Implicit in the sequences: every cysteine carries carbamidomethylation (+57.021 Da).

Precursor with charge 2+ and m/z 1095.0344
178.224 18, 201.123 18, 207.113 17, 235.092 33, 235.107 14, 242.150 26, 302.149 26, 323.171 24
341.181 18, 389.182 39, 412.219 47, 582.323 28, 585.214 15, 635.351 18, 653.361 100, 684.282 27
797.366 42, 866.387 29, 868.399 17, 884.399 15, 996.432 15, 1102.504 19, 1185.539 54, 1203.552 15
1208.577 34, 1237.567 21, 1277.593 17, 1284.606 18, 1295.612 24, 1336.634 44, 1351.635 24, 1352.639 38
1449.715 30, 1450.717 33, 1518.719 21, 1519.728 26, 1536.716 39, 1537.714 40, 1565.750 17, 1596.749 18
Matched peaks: no assignments
Sequences that fit: unassigned
Measured neutral mass: 2188.054 Da

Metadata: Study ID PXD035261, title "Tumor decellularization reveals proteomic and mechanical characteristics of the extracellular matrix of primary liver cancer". In terms of species, the sample is from Homo sapiens. Digest: trypsin. Measured on Orbitrap Fusion Lumos (HCD).